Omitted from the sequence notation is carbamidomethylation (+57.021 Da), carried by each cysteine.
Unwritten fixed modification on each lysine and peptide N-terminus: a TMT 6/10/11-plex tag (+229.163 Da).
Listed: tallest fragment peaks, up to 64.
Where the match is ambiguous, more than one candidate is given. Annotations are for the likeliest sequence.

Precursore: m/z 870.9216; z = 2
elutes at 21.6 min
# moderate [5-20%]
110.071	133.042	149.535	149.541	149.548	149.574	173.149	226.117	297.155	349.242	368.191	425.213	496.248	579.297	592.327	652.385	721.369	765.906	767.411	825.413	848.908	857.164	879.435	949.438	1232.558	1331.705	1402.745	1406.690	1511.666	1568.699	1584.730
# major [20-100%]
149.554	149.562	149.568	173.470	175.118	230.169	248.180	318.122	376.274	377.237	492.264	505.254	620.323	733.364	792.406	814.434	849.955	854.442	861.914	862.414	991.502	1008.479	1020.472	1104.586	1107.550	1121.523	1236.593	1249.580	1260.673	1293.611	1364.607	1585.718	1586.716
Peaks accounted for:
b2 492.264
tag ion 230.169
y11 1249.580
y4 505.254
y7 862.414
b7 1008.479
y1 175.118
b9 1236.593
y12 1364.607
b10 1293.611
prec-H2O²⁺ 861.914
y2-NH3 318.122
y9 1020.472
b1 377.237
b8 1107.550
y6 733.364
b3 620.323
y10 1121.523
b5 792.406
b4 721.369
y8 949.438
b6 879.435
b11 1406.690
a1 349.242
y11-NH3 1232.558
a3 592.327
imm. C(cam) 133.042
Rank 1: FDQTASEVEGICR [99%]
Modifications: only the fixed ones; Calculated mass: 1739.8351 Da; Backbone bonds with an ion: 12 of 12; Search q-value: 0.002; Protein's organism: Chaetomium thermophilum; Precursor neutral mass: 1739.829 Da; Order not shown by the fragments: none

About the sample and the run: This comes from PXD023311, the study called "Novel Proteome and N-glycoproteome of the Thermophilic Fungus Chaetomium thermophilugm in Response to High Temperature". Biological source: Thermochaetoides thermophila. Sample details: strain: CGMCC 3.17990; material: mycelium; medium: CCM medium; time: 3 days growth; temperature: 30, 50 and 55 °C mixed in one TMT set; fraction: 7. Peptides were generated by digestion with trypsin. Mass spectrometer Q Exactive Plus, fragmentation HCD.